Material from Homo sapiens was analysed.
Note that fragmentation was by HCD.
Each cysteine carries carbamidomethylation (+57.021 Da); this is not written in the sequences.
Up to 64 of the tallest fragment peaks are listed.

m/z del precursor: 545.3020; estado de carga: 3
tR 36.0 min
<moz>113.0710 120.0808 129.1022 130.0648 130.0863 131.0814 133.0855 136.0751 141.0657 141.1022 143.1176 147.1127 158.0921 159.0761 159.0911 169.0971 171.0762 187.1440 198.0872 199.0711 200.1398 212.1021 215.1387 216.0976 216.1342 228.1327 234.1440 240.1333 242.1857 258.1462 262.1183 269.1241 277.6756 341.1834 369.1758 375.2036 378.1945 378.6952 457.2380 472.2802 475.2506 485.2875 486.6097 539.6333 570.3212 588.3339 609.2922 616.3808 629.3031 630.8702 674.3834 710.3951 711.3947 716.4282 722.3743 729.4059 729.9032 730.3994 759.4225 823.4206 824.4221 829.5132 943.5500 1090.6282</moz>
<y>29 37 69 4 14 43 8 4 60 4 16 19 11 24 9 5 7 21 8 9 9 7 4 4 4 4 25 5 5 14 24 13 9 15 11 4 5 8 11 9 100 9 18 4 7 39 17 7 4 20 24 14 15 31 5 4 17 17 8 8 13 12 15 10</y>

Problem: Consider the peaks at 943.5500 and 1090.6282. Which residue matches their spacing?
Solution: A residue mass of 147.0684, that of phenylalanine (F), matches the observed gap of 147.0782.

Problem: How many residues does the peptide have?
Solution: The peptide is 16 residues long.

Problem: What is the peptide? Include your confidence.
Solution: GTQSGIFNIKLPGSSK (99%)

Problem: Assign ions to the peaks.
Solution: imm(F) at 120.0808; y1-H2O at 129.1022; y1-NH3 at 130.0863; a2 at 131.0814; b2-H2O at 141.0657; y1 at 147.1127; b2 at 159.0761; int. QS-H2O at 198.0872; int. NI-CO at 200.1398; int. QS at 216.0976; y2-H2O at 216.1342; int. NI at 228.1327; y2 at 234.1440; int. SGI-H2O at 240.1333; int. SGI at 258.1462; int. FN at 262.1183; b3-H2O at 269.1241; int. IFN at 375.2036; y4 at 378.1945; y5-H2O at 457.2380; y9²⁺ at 472.2802; y5 at 475.2506; y6-H2O at 570.3212; y6 at 588.3339; y12²⁺ at 630.8702; y13²⁺ at 674.3834; y7 at 716.4282; y14-H2O²⁺ at 729.4059; y14-NH3²⁺ at 729.9032; y14-NH3²⁺ iso1 at 730.3994; y8 at 829.5132; y9 at 943.5500; y10 at 1090.6282
Likely co-fragmented peptide: KLGWPAGVTLDM(ox)ISK, 3+, precursor 544.63. Ions: b2 at 242.1857; b4 at 485.2875; y5 at 609.2922; b7 at 710.3951; y6 at 722.3743; y7 at 823.4206